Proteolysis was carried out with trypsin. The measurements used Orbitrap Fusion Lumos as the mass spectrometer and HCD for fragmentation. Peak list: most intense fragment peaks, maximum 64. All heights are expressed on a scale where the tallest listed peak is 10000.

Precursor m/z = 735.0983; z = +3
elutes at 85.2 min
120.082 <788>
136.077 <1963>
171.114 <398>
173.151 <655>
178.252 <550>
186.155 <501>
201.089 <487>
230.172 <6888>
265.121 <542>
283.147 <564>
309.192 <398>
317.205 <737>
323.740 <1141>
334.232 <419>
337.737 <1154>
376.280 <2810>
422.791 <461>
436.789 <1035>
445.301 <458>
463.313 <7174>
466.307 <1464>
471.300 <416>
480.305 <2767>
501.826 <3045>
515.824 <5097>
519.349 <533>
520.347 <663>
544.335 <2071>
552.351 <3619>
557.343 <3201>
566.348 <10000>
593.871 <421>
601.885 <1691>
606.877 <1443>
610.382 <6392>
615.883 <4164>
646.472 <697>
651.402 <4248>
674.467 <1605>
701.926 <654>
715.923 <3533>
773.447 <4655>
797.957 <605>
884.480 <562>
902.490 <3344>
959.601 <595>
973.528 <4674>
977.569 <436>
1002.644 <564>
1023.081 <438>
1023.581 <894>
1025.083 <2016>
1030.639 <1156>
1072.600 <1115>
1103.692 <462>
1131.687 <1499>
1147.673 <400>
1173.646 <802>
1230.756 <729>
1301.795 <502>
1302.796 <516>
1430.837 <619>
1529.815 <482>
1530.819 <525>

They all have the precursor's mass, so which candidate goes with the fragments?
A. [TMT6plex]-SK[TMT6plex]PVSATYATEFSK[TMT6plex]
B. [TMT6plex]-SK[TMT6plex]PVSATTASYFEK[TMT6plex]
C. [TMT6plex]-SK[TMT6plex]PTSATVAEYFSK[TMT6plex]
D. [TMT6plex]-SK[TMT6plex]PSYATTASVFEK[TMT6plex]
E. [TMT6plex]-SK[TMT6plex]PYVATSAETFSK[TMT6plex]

Option C. Number of matched b and y ions: 7 for A, 11 for B, 25 for C, 5 for D and 7 for E.

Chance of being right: 0.99
Annotated peaks:
120.082 → imm. F
136.077 → imm. Y
171.114 → internal VA
201.089 → internal AE
230.172 → intact tag
317.205 → b1
337.737 → b2++
376.280 → y1
436.789 → b4++
445.301 → y2-H2O
463.313 → y2
471.300 → b5-H2O++
480.305 → b5++
515.824 → b6++
557.343 → b7-H2O++
566.348 → b7++
606.877 → b8-H2O++
610.382 → y3
615.883 → b8++
646.472 → a2
651.402 → b9++
674.467 → b2
715.923 → b10++
773.447 → y4
884.480 → y5-H2O
902.490 → y5
959.601 → b5
973.528 → y6
1002.644 → a6
1030.639 → b6
1072.600 → y7
1103.692 → a7
1131.687 → b7
1173.646 → y8
1230.756 → b8
1301.795 → b9
1302.796 → b9 13C
1430.837 → b10
1529.815 → y12
1530.819 → y12 13C